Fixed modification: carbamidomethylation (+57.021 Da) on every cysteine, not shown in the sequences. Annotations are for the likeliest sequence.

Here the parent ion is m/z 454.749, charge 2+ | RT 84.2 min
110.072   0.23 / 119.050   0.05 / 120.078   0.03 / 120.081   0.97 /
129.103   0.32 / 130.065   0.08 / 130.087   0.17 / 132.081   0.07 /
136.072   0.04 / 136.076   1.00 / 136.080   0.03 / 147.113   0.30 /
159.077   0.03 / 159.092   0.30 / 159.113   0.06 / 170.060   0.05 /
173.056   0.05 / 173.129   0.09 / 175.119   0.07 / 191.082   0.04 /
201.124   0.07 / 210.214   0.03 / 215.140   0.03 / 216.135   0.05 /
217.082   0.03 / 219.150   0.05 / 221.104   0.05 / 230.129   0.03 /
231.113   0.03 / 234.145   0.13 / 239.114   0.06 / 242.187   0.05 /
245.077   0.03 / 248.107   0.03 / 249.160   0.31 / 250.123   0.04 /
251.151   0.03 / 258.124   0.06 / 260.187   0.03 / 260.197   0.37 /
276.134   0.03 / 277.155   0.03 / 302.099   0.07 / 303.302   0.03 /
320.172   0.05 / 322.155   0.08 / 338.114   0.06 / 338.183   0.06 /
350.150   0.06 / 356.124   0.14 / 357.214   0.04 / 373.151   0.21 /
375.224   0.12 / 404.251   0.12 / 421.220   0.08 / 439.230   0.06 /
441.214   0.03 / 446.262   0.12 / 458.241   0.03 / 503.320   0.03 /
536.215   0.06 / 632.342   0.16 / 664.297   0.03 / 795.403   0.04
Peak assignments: y1-H2O (129.103), y1-NH3 (130.087), immonium Y (136.076), y1 (147.113), immonium W (159.092), internal-WA-CO (230.129), y2-H2O (242.187), a2 (249.160), internal-WA (258.124), y2 (260.197), b2 (277.155), internal-YW-CO (322.155), internal-YW (350.150), y3-H2O (357.214), internal-WAD (373.151), y3 (375.224), y4 (446.262), internal-YWAD (536.215), y5 (632.342), y6 (795.403)
Possible peptides:
- LYWADLK (very high, 99%)
PTMs: none | Chemical formula: C45H65N9O11 | Matched intensity: 53% | Bond coverage: 6 of 6 | Neutral mass: 907.483 Da | Stretches of unproven order: none

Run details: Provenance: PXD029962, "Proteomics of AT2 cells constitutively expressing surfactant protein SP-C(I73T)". The sample derives from Mus musculus. Proteolysis was carried out with trypsin. MS/MS on Q Exactive HF, fragmentation by HCD.